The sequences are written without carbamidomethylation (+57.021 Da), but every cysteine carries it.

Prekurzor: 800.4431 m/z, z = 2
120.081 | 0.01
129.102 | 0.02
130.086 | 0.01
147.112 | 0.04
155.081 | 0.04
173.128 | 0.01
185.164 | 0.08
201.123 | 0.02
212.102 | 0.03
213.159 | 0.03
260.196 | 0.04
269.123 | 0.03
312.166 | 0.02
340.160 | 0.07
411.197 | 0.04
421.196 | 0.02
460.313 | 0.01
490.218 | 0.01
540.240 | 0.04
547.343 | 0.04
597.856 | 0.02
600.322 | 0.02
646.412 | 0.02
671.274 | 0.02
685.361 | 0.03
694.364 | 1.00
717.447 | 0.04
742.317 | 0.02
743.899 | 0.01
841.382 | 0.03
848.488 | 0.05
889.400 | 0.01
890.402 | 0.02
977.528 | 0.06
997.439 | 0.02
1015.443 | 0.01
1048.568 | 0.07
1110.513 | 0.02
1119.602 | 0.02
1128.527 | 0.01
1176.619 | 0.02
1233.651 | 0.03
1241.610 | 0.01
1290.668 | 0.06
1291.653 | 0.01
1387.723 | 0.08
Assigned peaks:
y1-H2O	129.102
y1-NH3	130.086
y1	147.112
int(PG)	155.081
int(SI-CO)	173.128
a2	185.164
int(SI)	201.123
int(PGG)	212.102
b2	213.159
y2	260.196
int(PGGG)	269.123
int(PGGGA)	340.160
int(PGGGAA)	411.197
y4	460.313
y5	547.343
y6	646.412
y15-H2O++	685.361
y15++	694.364
y7	717.447
y16++	743.899
y8	848.488
y9	977.528
y10	1048.568
y11	1119.602
y12	1176.619
y13	1233.651
y14	1290.668
y15	1387.723
First choice: LVPGGGAAEMAVSSILK (secure)
Theoretical neutral mass: 1598.8702 Da | Precursor error: +0.9 ppm | Intensity explained: 86% | Cleavages seen: 15 of 16 | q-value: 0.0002 | Precursor neutral mass: 1598.872 Da | Order not fixed by the main ion series: S14-I15

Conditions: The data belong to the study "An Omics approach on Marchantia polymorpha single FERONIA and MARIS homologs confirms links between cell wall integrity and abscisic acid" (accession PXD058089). Organism: Marchantia polymorpha. Proteins were cut into peptides with trypsin. Instrument: Q Exactive Plus, HCD.